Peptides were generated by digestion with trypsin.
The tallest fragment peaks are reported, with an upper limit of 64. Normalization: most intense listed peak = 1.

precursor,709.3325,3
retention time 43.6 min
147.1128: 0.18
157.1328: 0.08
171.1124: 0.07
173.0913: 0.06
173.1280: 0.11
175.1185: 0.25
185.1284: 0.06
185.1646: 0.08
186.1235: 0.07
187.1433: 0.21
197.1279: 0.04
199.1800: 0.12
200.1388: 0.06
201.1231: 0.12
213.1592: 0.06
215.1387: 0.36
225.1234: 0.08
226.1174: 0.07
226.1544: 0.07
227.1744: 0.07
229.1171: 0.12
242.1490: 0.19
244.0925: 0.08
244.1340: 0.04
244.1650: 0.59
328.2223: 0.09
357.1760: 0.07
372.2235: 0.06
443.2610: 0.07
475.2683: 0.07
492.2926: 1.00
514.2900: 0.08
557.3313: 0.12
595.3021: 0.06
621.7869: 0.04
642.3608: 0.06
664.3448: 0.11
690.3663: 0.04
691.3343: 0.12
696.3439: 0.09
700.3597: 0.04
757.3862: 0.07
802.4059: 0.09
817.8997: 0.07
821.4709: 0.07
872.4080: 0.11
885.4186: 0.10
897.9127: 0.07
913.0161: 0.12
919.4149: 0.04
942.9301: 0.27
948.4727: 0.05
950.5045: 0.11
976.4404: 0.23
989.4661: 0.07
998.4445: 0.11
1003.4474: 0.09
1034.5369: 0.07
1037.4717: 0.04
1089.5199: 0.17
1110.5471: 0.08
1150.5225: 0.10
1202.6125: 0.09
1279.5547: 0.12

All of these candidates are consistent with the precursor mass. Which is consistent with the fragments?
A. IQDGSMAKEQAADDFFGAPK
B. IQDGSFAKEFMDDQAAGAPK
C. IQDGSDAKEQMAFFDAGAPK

Candidate B, IQDGSFAKEFMDDQAAGAPK. The counts of b and y ions that match are 7 for A, 15 for B and 8 for C.

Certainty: 99%
Peak labels:
| m/z | ion |
|---|---|
| 147.1128 | y_1 |
| 225.1234 | b_2-NH3 |
| 226.1174 | int. GAP |
| 226.1544 | y_2-H2O |
| 242.1490 | b_2 |
| 244.1650 | y_2 |
| 357.1760 | b_3 |
| 372.2235 | y_4 |
| 443.2610 | y_5 |
| 514.2900 | y_6 |
| 642.3608 | y_7 |
| 757.3862 | y_8 |
| 872.4080 | y_9 |
| 885.4186 | y_17 2+ |
| 942.9301 | y_18 2+ |
| 998.4445 | y_19-NH3 2+ |
| 1003.4474 | y_10 |
| 1150.5225 | y_11 |
| 1279.5547 | y_12 |